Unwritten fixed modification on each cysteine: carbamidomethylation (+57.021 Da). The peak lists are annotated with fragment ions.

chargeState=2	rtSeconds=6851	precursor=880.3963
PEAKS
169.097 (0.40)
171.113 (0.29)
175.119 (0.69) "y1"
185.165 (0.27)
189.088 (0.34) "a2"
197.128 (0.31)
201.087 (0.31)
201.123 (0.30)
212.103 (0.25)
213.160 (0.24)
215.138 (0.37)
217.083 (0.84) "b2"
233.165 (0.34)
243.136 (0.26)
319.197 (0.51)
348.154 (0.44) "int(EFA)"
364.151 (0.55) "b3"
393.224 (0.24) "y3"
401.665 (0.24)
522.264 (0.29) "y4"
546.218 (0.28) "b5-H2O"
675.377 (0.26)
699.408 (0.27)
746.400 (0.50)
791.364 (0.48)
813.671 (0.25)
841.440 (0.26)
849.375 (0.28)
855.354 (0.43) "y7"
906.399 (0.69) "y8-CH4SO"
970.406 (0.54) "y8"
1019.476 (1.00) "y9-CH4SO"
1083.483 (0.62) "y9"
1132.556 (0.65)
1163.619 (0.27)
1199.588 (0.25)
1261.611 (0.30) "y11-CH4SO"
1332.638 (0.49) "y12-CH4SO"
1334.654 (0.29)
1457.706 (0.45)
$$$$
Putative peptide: SEFAEILDAM(+15.99)DEAFR
P(correct): 0.99
Molecular formula: C76H114N18O28S
Calculated monoisotopic mass: 1758.7771 Da
Precursor error: +0.6 ppm
Explained intensity: 48%
Bond coverage: 8 of 14
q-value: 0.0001
Taxon: Cupriavidus metallidurans
Neutral mass: 1758.778 Da

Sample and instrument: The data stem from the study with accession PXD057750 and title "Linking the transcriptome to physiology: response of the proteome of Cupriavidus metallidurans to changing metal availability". The biological source of the sample is Cupriavidus metallidurans CH34. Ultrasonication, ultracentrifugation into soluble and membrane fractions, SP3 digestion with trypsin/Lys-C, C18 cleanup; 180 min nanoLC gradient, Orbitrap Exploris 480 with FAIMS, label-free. Sample conditions: medium: Tris-buffered mineral salt medium with sodium gluconate. Proteolysis: trypsin. Fragmentation: HCD; instrument: Orbitrap Exploris 480.